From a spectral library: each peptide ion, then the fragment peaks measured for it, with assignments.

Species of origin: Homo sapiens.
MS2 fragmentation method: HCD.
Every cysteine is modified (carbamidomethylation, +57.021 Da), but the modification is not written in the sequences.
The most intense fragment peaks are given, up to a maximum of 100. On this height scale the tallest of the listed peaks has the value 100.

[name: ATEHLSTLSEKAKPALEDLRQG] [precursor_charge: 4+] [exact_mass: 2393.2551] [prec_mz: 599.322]
MZ & Abundance & annotation \\
169.097 & 9 & internal PA \\
173.092 & 16 & b(2)+ \\
173.128 & 6 & internal LS-CO \\
189.088 & 6 & internal ST \\
200.140 & 11 & internal KA \\
201.123 & 6 & internal LS \\
223.155 & 6 & internal HL-CO \\
226.119 & 29 &  \\
237.123 & 34 &  \\
240.135 & 8 &  \\
249.100 & 11 & internal EH-H2O \\
251.150 & 14 & internal HL \\
256.108 & 7 &  \\
267.108 & 15 & internal EH \\
284.124 & 6 & b(3)-H2O+ \\
328.235 & 6 & internal KAK \\
343.174 & 6 & y(3)-NH3+ \\
356.180 & 10 &  \\
360.198 & 12 & y(3)+ \\
361.677 & 9 & b(7)-H2O++ \\
380.194 & 8 & internal EHL \\
411.197 & 8 & a(4)+ \\
416.213 & 13 & internal SEKA \\
439.191 & 14 & b(4)+ \\
442.591 & 6 & y(12)+++ \\
473.284 & 87 & y(4)+ \\
482.225 & 7 &  \\
499.768 & 31 & y(9)++ \\
500.276 & 11 &  \\
514.615 & 13 & y(14)+++ \\
524.041 & 24 & y(19)++++ \\
524.289 & 32 & y(19)++++ M+1 \\
544.308 & 10 &  \\
548.312 & 7 &  \\
550.647 & 14 &  \\
550.982 & 17 &  \\
551.797 & 9 &  \\
552.050 & 11 &  \\
552.282 & 26 & b(5)+ \\
556.551 & 10 &  \\
556.804 & 6 &  \\
557.342 & 6 &  \\
563.814 & 9 & y(10)++ \\
571.310 & 8 &  \\
577.062 & 6 &  \\
577.313 & 8 &  \\
581.293 & 8 &  \\
581.564 & 23 & y(21)++++ \\
581.815 & 17 & y(21)++++ M+1 \\
584.058 & 9 &  \\
584.313 & 7 &  \\
588.312 & 67 & y(5)+ \\
590.569 & 12 &  \\
590.817 & 9 & y(11)-NH3++ \\
594.819 & 32 & parent-H2O++++ \\
595.069 & 36 & parent-NH3++++ \\
609.411 & 7 &  \\
615.003 & 19 & y(17)+++ \\
621.307 & 7 & b(6)-H2O+ \\
634.829 & 6 & b(12)++ \\
639.308 & 11 & b(6)+ \\
641.338 & 11 & b(18)+++ \\
652.697 & 21 & y(18)+++ \\
652.853 & 10 &  \\
655.378 & 7 &  \\
663.381 & 29 & y(12)++ \\
698.385 & 28 & y(19)+++ \\
699.353 & 12 & y(6)-H2O+ \\
700.343 & 6 &  \\
704.338 & 14 &  \\
709.394 & 6 &  \\
712.398 & 15 &  \\
717.354 & 99 & y(6)+ \\
719.382 & 7 & y(13)-NH3++ \\
722.346 & 38 & b(7)-H2O+ \\
727.904 & 16 & y(13)++ \\
735.399 & 11 &  \\
738.450 & 7 &  \\
740.356 & 35 & b(7)+ \\
741.388 & 20 & y(20)+++ \\
741.732 & 18 &  \\
771.418 & 56 & y(14)++ \\
782.925 & 7 & b(15)++ \\
803.413 & 6 &  \\
825.484 & 28 &  \\
827.964 & 10 & y(15)++ \\
830.438 & 36 & y(7)+ \\
835.433 & 11 & b(8)-H2O+ \\
853.451 & 11 & b(8)+ \\
878.487 & 8 & y(16)++ \\
901.474 & 17 & y(8)+ \\
922.004 & 22 & y(17)++ \\
922.489 & 22 &  \\
940.482 & 7 & b(9)+ \\
978.546 & 12 & y(18)++ \\
998.526 & 100 & y(9)+ \\
1051.521 & 6 & b(10)-H2O+ \\
1069.506 & 8 & b(10)+ \\
1126.629 & 11 & y(10)+ \\
1197.656 & 9 & y(11)+ \\
Confidence in the match: firm, 99%

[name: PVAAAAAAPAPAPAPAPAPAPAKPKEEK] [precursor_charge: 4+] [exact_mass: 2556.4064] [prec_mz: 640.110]
MZ & Abundance & annotation \\
110.071 & 13 &  \\
116.070 & 10 &  \\
120.080 & 5 &  \\
126.054 & 3 &  \\
127.085 & 5 &  \\
129.101 & 17 & y(1)-H2O+ \\
130.048 & 3 &  \\
136.074 & 3 &  \\
141.101 & 69 & internal AP-CO \\
143.080 & 5 & internal AA \\
143.116 & 5 &  \\
145.059 & 3 &  \\
147.111 & 5 & y(1)+ \\
155.080 & 7 &  \\
156.076 & 13 &  \\
166.085 & 6 &  \\
169.096 & 100 & internal AP \\
169.132 & 9 & a(2)+ \\
171.075 & 11 &  \\
173.090 & 4 &  \\
179.047 & 5 &  \\
189.031 & 3 &  \\
189.085 & 8 &  \\
197.127 & 7 & b(2)+ \\
199.106 & 5 &  \\
214.116 & 5 & internal AAA \\
222.121 & 5 &  \\
226.116 & 4 &  \\
240.132 & 15 & internal AAP \\
258.142 & 4 & y(2)-H2O+ \\
266.148 & 25 & internal PAP \\
268.163 & 12 & b(3)+ \\
276.154 & 5 & y(2)+ \\
276.659 & 3 &  \\
285.153 & 10 & internal AAAA \\
286.137 & 10 &  \\
297.190 & 3 & internal PAK \\
301.668 & 3 &  \\
308.090 & 3 &  \\
309.189 & 13 &  \\
311.169 & 5 & internal AAAP \\
311.205 & 3 & a(4)+ \\
312.177 & 13 &  \\
337.184 & 66 & internal APAP \\
339.200 & 13 & b(4)+ \\
356.190 & 12 &  \\
360.703 & 15 &  \\
365.215 & 4 &  \\
382.204 & 3 &  \\
396.221 & 12 &  \\
408.223 & 5 &  \\
410.236 & 17 & b(5)+ \\
421.573 & 6 & y(12)+++ \\
427.224 & 9 &  \\
436.252 & 6 &  \\
444.749 & 5 &  \\
456.206 & 3 &  \\
463.766 & 12 & y(8)++ \\
477.281 & 3 &  \\
477.601 & 17 & y(14)+++ \\
481.272 & 25 & b(6)+ \\
505.273 & 19 & internal PAPAPA \\
507.287 & 7 &  \\
524.313 & 4 & a(7)+ \\
533.632 & 7 & y(16)+++ \\
533.964 & 8 & y(16)+++ M+1 \\
547.811 & 23 & y(10)++ \\
552.310 & 39 & b(7)+ \\
578.322 & 6 &  \\
595.349 & 3 & a(8)+ \\
612.326 & 4 & y(5)-H2O+ \\
615.288 & 4 &  \\
623.346 & 54 & b(8)+ \\
630.340 & 13 & y(5)+ \\
631.853 & 46 & y(12)++ \\
649.363 & 5 &  \\
667.382 & 8 &  \\
667.875 & 3 &  \\
673.362 & 6 &  \\
706.898 & 4 & y(14)-H2O++ \\
715.899 & 53 & y(14)++ \\
720.404 & 6 & b(9)+ \\
736.381 & 3 &  \\
751.421 & 7 & y(15)++ \\
757.702 & 3 &  \\
781.380 & 3 &  \\
791.437 & 22 & b(10)+ \\
799.942 & 43 & y(16)++ \\
835.466 & 7 & y(17)++ \\
841.465 & 3 &  \\
868.430 & 3 &  \\
883.986 & 17 & y(18)++ \\
926.524 & 17 & y(8)+ \\
959.532 & 6 & b(12)+ \\
968.040 & 3 & y(20)++ \\
1094.611 & 22 & y(10)+ \\
1165.643 & 4 & y(11)+ \\
1262.700 & 20 & y(12)+ \\
1430.803 & 7 & y(14)+ \\
1431.782 & 5 &  \\
Confidence in the match: firm, 99%

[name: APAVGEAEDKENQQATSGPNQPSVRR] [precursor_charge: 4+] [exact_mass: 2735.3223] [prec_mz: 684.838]
MZ & Abundance & annotation \\
201.087 & 3 & internal EA \\
212.139 & 2 & a(3)+ \\
222.124 & 3 & b(3)-H2O+ \\
226.119 & 3 & internal QP \\
240.134 & 31 & b(3)+ \\
244.129 & 1 & internal DK \\
258.108 & 4 & internal GEA \\
268.166 & 8 & internal PAV \\
286.141 & 2 & internal VGE \\
297.156 & 1 &  \\
307.692 & 3 & y(5)++ \\
311.208 & 18 & a(4)+ \\
316.115 & 1 & internal AED \\
325.187 & 2 & internal PAVG \\
339.203 & 12 & b(4)+ \\
357.176 & 1 & internal AVGE \\
396.225 & 2 & b(5)+ \\
401.215 & 1 &  \\
454.229 & 2 & internal PAVGE \\
477.268 & 2 & y(8)++ \\
497.271 & 2 & y(9)-NH3++ \\
503.598 & 2 &  \\
505.781 & 4 & y(9)++ \\
514.249 & 2 &  \\
525.268 & 4 & b(6)+ \\
549.297 & 8 & y(10)++ \\
596.303 & 2 & b(7)+ \\
597.348 & 3 & y(5)-NH3+ \\
599.819 & 16 & y(11)++ \\
614.377 & 2 & y(5)+ \\
632.992 & 5 & y(17)+++ \\
635.338 & 25 & y(12)++ \\
654.314 & 2 &  \\
662.578 & 2 &  \\
662.824 & 7 &  \\
663.072 & 7 &  \\
665.667 & 2 &  \\
667.080 & 25 & y(25)++++ \\
667.330 & 27 & y(25)++++ M+1 \\
671.336 & 10 & y(18)+++ \\
675.846 & 2 &  \\
680.345 & 2 &  \\
680.586 & 5 & parent-NH3++++ \\
680.831 & 3 & parent-NH3++++ M+1 \\
690.857 & 4 & y(13)-NH3++ \\
699.368 & 14 & y(13)++ \\
708.347 & 4 &  \\
711.359 & 1 &  \\
714.350 & 7 & y(19)+++ \\
725.353 & 1 & b(8)+ \\
732.025 & 2 &  \\
732.354 & 4 &  \\
738.029 & 29 & y(20)+++ \\
754.886 & 4 & y(14)-NH3++ \\
759.317 & 3 &  \\
763.397 & 7 & y(14)++ \\
768.394 & 2 &  \\
769.352 & 2 &  \\
775.038 & 5 &  \\
781.045 & 13 & y(21)+++ \\
781.594 & 1 &  \\
781.849 & 1 &  \\
783.390 & 4 &  \\
788.041 & 2 &  \\
794.047 & 7 &  \\
794.379 & 14 &  \\
800.051 & 100 & y(22)+++ \\
808.854 & 2 &  \\
809.097 & 2 &  \\
809.343 & 2 &  \\
811.903 & 1 & y(15)-NH3++ \\
818.917 & 1 &  \\
819.411 & 2 &  \\
820.418 & 13 & y(15)++ \\
827.072 & 3 &  \\
827.402 & 8 &  \\
833.073 & 43 & y(23)+++ \\
840.361 & 2 &  \\
841.385 & 2 &  \\
845.409 & 2 &  \\
850.755 & 2 &  \\
851.076 & 6 &  \\
856.752 & 37 & y(24)+++ \\
875.934 & 2 & y(16)-H2O++ \\
876.430 & 3 & y(16)-NH3++ \\
884.939 & 15 & y(16)++ \\
889.101 & 5 & y(25)+++ \\
897.441 & 2 &  \\
940.471 & 1 & y(17)-NH3++ \\
948.983 & 9 & y(17)++ \\
997.981 & 2 & y(18)-NH3++ \\
1006.500 & 12 & y(18)++ \\
1062.514 & 2 & y(19)-NH3++ \\
1071.020 & 7 & y(19)++ \\
1097.529 & 2 &  \\
1106.542 & 10 & y(20)++ \\
1171.067 & 2 & y(21)++ \\
1190.569 & 2 & y(22)-H2O++ \\
1199.577 & 9 & y(22)++ \\
1200.560 & 4 &  \\
Confidence in the match: firm, 99%